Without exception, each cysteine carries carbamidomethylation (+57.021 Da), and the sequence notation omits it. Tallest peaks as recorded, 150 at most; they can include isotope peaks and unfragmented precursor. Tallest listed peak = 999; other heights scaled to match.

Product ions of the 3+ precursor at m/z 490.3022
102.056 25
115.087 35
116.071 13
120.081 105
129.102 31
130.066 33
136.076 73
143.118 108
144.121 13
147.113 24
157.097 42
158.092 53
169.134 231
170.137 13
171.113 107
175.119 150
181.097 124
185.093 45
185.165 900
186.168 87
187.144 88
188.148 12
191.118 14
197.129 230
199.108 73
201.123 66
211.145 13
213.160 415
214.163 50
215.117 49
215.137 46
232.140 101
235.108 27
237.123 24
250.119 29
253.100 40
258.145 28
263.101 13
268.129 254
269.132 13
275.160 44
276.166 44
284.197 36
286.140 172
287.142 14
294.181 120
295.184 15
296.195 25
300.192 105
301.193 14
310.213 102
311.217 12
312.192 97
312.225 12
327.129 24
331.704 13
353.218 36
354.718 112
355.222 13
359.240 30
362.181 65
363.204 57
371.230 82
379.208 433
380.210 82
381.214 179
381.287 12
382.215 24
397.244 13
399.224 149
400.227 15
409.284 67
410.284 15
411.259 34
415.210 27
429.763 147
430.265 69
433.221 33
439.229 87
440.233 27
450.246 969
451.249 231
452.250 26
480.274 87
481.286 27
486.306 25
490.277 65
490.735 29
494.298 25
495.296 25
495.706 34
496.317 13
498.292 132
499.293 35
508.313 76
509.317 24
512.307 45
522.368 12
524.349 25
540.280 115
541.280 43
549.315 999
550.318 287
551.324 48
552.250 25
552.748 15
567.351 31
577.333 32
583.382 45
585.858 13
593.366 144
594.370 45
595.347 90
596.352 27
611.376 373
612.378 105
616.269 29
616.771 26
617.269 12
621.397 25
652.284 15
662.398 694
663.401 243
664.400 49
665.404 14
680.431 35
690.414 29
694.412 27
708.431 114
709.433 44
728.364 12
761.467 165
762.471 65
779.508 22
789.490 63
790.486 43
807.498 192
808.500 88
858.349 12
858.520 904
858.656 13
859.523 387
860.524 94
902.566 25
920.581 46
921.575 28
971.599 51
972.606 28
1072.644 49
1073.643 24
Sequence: VISPTLPVIVAFGR (very strong)
Modifications: none
Theoretical neutral mass: 1467.8813 Da
Share of listed intensity explained: 85%
Cleavages seen: 12 of 13
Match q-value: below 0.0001
Assigned peaks: 175.119 is y1+, 232.140 is y2+, 379.208 is y3+, 450.246 is y4+, 549.315 is y5+, 275.160 is y5++, 662.398 is y6+, 331.704 is y6++, 761.467 is y7+, 858.520 is y8+, 429.763 is y8++, 971.599 is y9+, 486.306 is y9++, 1072.644 is y10+, 213.160 is b2+, 300.192 is b3+, 397.244 is b4+, 498.292 is b5+, 611.376 is b6+, 708.431 is b7+, 807.498 is b8+, 920.581 is b9+, 158.092 is y1-NH3+, 215.117 is y2-NH3+, 362.181 is y3-NH3+, 433.221 is y4-NH3+, 593.366 is b6-H2O+, 690.414 is b7-H2O+, 789.490 is b8-H2O+, 902.566 is b9-H2O+, 185.165 is a2+, 583.382 is a6+, 680.431 is a7+, 779.508 is a8+, 143.118 is internal-VA-CO, 157.097 is internal-SP-CO, 169.134 is internal-PV-CO, 171.113 is internal-VA, 181.097 is internal-PT-H2O, 185.093 is internal-SP, 187.144 is internal-TL-CO, 197.129 is internal-PV, 199.108 is internal-PT, 201.123 is internal-IS, 211.145 is internal-LP, 215.137 is internal-TL, 268.129 is internal-SPT-H2O, 284.197 is internal-IVA, 286.140 is internal-SPT, 294.181 is internal-PTL-H2O, 310.213 is internal-LPV, 312.192 is internal-PTL, 312.225 is internal-VIV, 399.224 is internal-ISPT, 411.259 is internal-TLPV, 508.313 is internal-PTLPV, 621.397 is internal-PTLPVI, 120.081 is imm F, 144.121 is internal-VA-CO isotope, 170.137 is internal-PV-CO isotope, 186.168 is a2+ isotope, 188.148 is internal-TL-CO isotope, 214.163 is b2+ isotope, 269.132 is internal-SPT-H2O isotope, 287.142 is internal-SPT isotope, 295.184 is internal-PTL-H2O isotope, 301.193 is b3+ isotope, 311.217 is internal-LPV isotope, 380.210 is y3+ isotope, 400.227 is internal-ISPT isotope, 430.265 is y8++ isotope, 451.249 is y4+ isotope, 452.250 is y4+ 2nd isotope, 499.293 is b5+ isotope, 509.317 is internal-PTLPV isotope, 550.318 is y5+ isotope, 551.324 is y5+ 2nd isotope, 594.370 is b6-H2O+ isotope, 612.378 is b6+ isotope, 663.401 is y6+ isotope, 664.400 is y6+ 2nd isotope, 665.404 is y6+ 3rd isotope, 709.433 is b7+ isotope, 762.471 is y7+ isotope, 790.486 is b8-H2O+ isotope, 808.500 is b8+ isotope, 859.523 is y8+ isotope, 860.524 is y8+ 2nd isotope, 972.606 is y9+ isotope, 1073.643 is y10+ isotope

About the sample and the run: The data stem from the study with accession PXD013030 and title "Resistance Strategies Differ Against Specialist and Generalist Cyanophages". Recorded for this sample: organism: Synechococcus; treatment: cyanophage infection. Digestion of the proteins employed trypsin. The instrument in this experiment was Q Exactive; ions were fragmented by HCD.